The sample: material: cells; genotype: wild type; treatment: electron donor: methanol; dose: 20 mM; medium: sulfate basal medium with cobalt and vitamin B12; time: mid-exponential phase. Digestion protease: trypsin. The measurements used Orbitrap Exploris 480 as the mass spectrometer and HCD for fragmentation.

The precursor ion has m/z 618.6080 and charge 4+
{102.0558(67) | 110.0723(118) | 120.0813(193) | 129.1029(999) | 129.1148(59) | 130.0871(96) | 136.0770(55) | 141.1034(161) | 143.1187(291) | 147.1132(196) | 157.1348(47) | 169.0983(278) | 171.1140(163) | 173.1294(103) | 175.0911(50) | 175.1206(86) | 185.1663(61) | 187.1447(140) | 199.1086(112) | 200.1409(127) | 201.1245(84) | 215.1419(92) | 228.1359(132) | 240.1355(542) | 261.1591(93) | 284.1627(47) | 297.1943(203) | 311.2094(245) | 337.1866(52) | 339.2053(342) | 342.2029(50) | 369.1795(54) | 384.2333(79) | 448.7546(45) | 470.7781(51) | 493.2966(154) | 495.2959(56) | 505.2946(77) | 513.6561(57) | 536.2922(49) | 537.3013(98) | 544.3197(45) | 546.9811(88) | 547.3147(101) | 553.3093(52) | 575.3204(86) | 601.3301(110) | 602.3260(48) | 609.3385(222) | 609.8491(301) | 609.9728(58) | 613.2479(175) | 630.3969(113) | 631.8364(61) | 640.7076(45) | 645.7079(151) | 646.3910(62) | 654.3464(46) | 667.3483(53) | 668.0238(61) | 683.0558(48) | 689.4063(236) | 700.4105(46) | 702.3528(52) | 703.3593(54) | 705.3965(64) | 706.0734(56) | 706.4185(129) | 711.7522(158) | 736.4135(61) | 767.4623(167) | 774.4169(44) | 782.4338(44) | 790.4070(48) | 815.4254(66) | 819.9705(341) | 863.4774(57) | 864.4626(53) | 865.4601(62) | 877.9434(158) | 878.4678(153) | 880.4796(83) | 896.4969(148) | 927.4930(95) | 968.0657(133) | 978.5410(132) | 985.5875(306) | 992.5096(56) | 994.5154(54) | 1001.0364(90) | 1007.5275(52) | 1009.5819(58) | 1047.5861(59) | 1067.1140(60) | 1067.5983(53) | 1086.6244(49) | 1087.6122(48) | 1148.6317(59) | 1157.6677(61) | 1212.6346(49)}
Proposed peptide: PAAVPTPAKPAAELATPAKPAFLNK
ID confidence: 0.99
Next best: n/a
Mods: none
Molecular formula: C115H187N29O31
Explained intensity: 50%
Backbone bonds with an ion: 14 of 24
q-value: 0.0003
Neutral mass: 2470.403 Da
Stretches of unproven order: P1-A2, P5-T6, P7-A8, P10-A12, P17-K19, P20-L23
Fragment ions:
ion	m/z
imm E	102.0558
imm F	120.0813
y1-H2O	129.1029
y1-NH3	130.0871
a2	141.1034
y1	147.1132
b2	169.0983
b3	240.1355
y2	261.1591
internal PAK	297.1943
a4	311.2094
b4	339.2053
internal PAAE	369.1795
y9++	493.2966
internal PTPAK	495.2959
b6	537.3013
y16+++	546.9811
y16+++ isotope	547.3147
y5-NH3	575.3204
b13++	601.3301
y19+++	645.7079
y6	689.4063
y13++	700.4105
b8	705.3965
y21+++	711.7522
y16++	819.9705
y19++	968.0657
y9	985.5875
y20-H2O++	1009.5819
y21++	1067.1140
y10	1086.6244
y11	1157.6677